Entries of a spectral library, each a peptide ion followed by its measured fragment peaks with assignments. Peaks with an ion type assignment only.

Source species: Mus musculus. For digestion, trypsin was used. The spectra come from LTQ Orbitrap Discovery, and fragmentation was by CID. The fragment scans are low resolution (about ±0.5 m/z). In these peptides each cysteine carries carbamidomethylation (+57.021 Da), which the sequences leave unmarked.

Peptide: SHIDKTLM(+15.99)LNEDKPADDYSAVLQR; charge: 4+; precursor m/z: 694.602
m/z = 225.19 I = 10 id = b2+
m/z = 338.35 I = 4 id = b3+
m/z = 416.29 I = 11 id = y3+
m/z = 515.44 I = 19 id = y4+
m/z = 516.43 I = 5 id = y4+ 13C
m/z = 586.48 I = 12 id = y5+
m/z = 587.67 I = 5 id = y5+ 13C
m/z = 647.32 I = 12 id = b17+++
m/z = 649.96 I = 6 id = b11++
m/z = 730.66 I = 9 id = y13-H2O++ or b19+++
m/z = 754.44 I = 11 id = b20+++
m/z = 775.13 I = 5 id = y20+++
m/z = 795.13 I = 5 id = y14-H2O++
m/z = 813.64 I = 20 id = y21+++
m/z = 836.53 I = 8 id = y7+
m/z = 845.52 I = 18 id = y22-H2O+++ or y22-NH3+++
m/z = 851.44 I = 100 id = y22+++
m/z = 861.07 I = 9 id = y15++
m/z = 917.45 I = 6 id = y16++
m/z = 951.48 I = 7 id = y8+
m/z = 970.74 I = 8 id = b17++
m/z = 1052.21 I = 5 id = b18++
m/z = 1131.09 I = 8 id = b20++
m/z = 1234.57 I = 6 id = y11+
Estimated confidence: confident